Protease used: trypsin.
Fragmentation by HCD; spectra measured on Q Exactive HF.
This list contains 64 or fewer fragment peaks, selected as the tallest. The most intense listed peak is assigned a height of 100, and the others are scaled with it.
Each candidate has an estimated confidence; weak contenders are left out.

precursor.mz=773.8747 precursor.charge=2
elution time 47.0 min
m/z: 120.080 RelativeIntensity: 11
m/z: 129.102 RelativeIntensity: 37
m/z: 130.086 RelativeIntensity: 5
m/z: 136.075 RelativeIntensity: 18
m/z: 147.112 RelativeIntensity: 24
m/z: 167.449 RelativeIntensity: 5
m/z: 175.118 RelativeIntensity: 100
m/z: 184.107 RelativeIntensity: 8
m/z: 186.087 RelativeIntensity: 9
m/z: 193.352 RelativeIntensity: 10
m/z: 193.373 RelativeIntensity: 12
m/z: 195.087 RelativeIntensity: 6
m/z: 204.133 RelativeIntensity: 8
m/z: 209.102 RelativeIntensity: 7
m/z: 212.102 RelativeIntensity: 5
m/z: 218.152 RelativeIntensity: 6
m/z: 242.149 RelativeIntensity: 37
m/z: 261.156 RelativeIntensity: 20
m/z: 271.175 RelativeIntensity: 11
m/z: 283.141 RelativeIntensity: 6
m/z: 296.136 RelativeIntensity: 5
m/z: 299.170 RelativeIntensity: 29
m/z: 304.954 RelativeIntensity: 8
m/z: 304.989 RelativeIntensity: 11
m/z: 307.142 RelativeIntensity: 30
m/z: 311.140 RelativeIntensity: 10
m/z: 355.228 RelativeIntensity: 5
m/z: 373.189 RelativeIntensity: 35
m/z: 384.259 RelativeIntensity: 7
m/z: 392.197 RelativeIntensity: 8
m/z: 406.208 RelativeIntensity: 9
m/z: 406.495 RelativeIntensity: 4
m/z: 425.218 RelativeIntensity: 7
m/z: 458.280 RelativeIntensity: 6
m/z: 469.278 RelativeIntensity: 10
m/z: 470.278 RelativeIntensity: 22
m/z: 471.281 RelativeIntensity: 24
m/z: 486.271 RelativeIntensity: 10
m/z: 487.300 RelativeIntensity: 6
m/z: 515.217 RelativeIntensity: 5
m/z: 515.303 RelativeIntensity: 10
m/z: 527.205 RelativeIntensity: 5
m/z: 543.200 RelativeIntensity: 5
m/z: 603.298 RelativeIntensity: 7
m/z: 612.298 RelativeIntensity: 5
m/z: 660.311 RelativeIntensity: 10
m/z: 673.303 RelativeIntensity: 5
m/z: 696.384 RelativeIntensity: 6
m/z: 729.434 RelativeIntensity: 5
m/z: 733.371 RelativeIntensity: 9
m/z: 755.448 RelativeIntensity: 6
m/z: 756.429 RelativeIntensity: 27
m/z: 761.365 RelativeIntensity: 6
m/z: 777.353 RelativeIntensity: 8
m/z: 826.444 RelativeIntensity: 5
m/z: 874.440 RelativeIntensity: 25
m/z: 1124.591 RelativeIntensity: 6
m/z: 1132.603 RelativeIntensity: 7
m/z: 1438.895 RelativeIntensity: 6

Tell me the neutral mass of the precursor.
Computed: 1545.735 Da. Method: (m/z − 1.00728) × 2.

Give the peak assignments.
120.080: imm F | 129.102: y1-H2O | 130.086: y1-NH3 | 147.112: y1 | 204.133: y2 | 212.102: b2-CH4SO | 261.156: y3 | 392.197: y4 | 543.200: b4-NH3 | 603.298: y6 | 660.311: y7 | 673.303: b5 | 761.365: y8 | 874.440: y9 | 1124.591: y11

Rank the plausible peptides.
QM[Oxidation]FHIITGPNMGGK (99%)

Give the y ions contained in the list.
y1, y2, y3, y4, y6, y7, y8, y9 and y11.

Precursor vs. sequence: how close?
m/z calculated: 773.8789. Resulting error: -5.4 ppm.

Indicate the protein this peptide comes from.
DNA mismatch repair protein Msh2 (Msh2, P43247), residues 662 to 675.

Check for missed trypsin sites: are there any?
No missed cleavages.